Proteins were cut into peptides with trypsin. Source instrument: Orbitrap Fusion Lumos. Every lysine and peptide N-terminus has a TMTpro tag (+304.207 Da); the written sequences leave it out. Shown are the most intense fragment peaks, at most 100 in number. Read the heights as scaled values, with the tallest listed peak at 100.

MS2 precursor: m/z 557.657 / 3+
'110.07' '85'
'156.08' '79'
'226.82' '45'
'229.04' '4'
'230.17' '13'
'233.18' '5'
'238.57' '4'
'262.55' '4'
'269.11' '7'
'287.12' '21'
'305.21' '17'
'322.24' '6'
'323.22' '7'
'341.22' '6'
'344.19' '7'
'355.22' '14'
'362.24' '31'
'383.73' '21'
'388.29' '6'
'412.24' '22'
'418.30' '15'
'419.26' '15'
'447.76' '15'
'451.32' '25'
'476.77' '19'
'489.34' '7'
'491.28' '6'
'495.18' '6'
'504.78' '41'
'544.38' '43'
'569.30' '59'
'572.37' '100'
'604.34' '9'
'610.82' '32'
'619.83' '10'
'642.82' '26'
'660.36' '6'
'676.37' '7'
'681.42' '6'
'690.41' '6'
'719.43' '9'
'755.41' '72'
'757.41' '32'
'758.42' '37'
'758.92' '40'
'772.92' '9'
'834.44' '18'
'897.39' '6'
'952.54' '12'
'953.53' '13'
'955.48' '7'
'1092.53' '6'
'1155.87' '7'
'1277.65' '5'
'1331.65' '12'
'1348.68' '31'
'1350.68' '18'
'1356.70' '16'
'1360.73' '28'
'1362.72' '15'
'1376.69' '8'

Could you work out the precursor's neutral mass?
The calculation (m/z − 1.00728) × 3 returns 1669.949 Da.

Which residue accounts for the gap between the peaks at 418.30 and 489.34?
Gap of 71.04 observed, consistent with residue mass 71.04 for alanine (A).

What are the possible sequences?
IATEDRETK (very high)

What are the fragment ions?
mz,ion
451.32,y1
419.26,y4 2+
952.54,y5
476.77,y5 2+
418.30,b1
489.34,b2
719.43,b4
572.37,b3-H2O
305.21,cleaved tag

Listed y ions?
y1, y4 and y5.

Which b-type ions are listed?
b1, b2 and b4.

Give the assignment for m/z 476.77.
The ion at m/z 476.77 is y5 2+, corresponding to the last 5 residues (DRETK), charge 2+.